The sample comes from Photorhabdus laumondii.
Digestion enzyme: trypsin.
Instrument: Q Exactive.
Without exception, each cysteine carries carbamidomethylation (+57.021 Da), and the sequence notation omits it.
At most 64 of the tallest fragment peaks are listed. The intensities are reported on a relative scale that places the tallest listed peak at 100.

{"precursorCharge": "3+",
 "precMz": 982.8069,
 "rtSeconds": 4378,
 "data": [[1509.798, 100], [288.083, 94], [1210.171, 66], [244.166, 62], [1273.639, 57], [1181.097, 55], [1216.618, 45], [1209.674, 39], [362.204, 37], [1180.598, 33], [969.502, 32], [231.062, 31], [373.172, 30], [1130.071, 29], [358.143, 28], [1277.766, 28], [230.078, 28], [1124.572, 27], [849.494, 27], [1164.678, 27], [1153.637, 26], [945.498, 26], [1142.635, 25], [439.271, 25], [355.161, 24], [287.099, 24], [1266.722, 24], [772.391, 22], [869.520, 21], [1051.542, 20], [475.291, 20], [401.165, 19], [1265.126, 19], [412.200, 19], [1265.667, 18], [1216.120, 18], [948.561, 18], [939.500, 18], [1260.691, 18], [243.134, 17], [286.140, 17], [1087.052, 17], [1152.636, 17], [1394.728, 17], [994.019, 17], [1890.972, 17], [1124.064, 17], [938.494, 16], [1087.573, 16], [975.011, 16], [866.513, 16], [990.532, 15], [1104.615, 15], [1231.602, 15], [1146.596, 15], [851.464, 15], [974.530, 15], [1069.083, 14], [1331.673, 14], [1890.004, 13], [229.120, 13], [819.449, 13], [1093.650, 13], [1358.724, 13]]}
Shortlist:
#1 N(deam)DGIDATSADNYAKPYSDVVNFLLSQK, 55%
#2 NDGIDATSADN(deam)YAKPYSDVVNFLLSQK, 25%
#3 other, 20%
Source protein: Thiol:disulfide interchange protein (dsbA, A0A6L9JK43)
Assignments, assuming the first: 362.204 -> y3+ | 475.291 -> y4+ | 849.494 -> y7+ | 948.561 -> y8+ | 1509.798 -> y13+ | 819.449 -> y14++ | 1130.071 -> y20++ | 1180.598 -> y21++ | 1216.120 -> y22++ | 1273.639 -> y23++ | 231.062 -> b2+ | 288.083 -> b3+ | 401.165 -> b4+ | 1394.728 -> y12-H2O+ | 1265.126 -> y23-NH3++ | 373.172 -> a4+ | 286.140 -> int. DGI | 1181.097 -> y21++ M+1 | 1216.618 -> y22++ M+1